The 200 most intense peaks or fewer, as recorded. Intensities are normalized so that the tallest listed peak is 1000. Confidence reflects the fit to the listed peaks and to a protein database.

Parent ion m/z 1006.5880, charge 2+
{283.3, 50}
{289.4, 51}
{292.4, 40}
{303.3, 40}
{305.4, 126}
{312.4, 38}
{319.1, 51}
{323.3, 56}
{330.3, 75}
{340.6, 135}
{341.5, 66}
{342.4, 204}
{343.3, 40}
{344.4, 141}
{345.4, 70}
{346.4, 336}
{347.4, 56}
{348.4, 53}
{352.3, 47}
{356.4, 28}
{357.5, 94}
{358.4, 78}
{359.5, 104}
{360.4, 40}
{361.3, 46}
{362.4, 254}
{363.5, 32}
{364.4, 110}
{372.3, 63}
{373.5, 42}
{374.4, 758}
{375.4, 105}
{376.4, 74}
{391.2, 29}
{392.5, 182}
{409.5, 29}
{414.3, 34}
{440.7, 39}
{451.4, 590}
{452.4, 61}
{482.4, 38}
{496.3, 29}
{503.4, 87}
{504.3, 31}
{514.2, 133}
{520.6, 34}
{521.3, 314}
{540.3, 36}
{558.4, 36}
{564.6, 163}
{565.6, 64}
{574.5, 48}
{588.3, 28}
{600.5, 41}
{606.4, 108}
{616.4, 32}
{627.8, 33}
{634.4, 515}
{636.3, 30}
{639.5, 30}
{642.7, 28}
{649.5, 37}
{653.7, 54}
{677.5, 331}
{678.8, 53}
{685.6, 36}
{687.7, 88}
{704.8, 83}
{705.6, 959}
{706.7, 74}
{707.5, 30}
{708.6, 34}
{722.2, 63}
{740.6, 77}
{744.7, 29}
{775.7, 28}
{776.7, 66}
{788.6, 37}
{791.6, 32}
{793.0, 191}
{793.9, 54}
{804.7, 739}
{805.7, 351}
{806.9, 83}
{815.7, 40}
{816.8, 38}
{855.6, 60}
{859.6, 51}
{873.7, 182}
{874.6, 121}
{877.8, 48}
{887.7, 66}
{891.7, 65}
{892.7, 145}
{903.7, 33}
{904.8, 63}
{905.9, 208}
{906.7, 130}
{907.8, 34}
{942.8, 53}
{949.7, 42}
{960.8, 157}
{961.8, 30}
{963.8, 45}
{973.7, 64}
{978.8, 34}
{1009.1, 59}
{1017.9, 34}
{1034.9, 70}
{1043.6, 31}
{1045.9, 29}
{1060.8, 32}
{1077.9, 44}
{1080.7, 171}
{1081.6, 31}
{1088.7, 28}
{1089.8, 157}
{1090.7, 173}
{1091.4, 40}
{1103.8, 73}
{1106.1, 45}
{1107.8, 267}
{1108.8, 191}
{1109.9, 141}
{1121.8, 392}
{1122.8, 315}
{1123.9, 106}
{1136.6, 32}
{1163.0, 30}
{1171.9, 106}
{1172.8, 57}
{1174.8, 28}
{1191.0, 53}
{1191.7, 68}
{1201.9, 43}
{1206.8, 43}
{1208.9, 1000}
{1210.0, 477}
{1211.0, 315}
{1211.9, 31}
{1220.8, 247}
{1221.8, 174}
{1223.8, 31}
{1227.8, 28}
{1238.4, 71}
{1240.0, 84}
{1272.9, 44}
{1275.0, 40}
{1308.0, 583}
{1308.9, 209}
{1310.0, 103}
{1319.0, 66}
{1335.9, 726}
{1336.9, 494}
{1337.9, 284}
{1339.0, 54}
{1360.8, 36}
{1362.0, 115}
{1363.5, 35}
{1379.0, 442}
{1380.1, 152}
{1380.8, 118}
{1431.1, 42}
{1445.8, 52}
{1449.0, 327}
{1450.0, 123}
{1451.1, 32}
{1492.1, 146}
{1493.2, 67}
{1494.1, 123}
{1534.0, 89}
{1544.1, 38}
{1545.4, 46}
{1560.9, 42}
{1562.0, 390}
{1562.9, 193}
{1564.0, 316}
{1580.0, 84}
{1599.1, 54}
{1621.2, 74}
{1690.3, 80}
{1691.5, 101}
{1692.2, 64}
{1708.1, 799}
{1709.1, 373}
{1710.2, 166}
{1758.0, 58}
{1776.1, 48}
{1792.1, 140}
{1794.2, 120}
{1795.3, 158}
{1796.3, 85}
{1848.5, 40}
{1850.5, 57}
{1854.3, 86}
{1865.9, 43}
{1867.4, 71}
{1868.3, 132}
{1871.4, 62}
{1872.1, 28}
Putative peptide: (itraq8)-SELAVSSELDLLK(itraq8)
Confidence in the match: 99%
Alternative assignments: none found
Mods: an iTRAQ 8-plex tag on the N-terminus and an iTRAQ 8-plex tag on K13
Calculated mass: 2011.1662 Da
Source protein: Galectin-3-binding protein (Lgals3bp, O70513)
Residues: 311-323
Neutral mass: 2011.161 Da
Residues the ladder does not order: none
Peak assignments:
ion	m/z
a1	364.4
b1	392.5
y1	451.4
y1 isotope	452.4
b2-H2O	503.4
b2-H2O isotope	504.3
b2	521.3
y2	564.6
y2 isotope	565.6
a3	606.4
b3	634.4
y3	677.5
b4-H2O	687.7
b4	705.6
b4 isotope	706.7
a5	776.7
b5	804.7
b5 isotope	805.7
b6-H2O	873.7
b6-H2O isotope	874.6
y5-H2O	887.7
b6	891.7
y5	905.9
y5 isotope	906.7
b7-H2O	960.8
b7-H2O isotope	961.8
b7	978.8
y6	1034.9
b8-H2O	1089.8
y7-H2O	1103.8
b8	1107.8
b8 isotope	1108.8
y7	1121.8
y7 isotope	1122.8
y8	1208.9
y8 isotope	1210.0
b9	1220.8
b9 isotope	1221.8
y9	1308.0
y9 isotope	1308.9
b10	1335.9
b10 isotope	1336.9
y10	1379.0
y10 isotope	1380.1
b11	1449.0
b11 isotope	1450.0
y11	1492.1
y11 isotope	1493.2
a12	1534.0
b12-H2O	1544.1
b12	1562.0
b12 isotope	1562.9
y12	1621.2

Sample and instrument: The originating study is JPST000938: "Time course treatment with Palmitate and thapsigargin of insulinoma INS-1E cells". The sample material stems from Rattus rattus. Sample conditions: material: INS-1E insulinoma cells; strain: INS-1E. Cleavage enzyme: trypsin. The measurements used LTQ Orbitrap Velos as the mass spectrometer and CID for fragmentation. Low-resolution MS/MS; allow 0.5 m/z on fragment masses.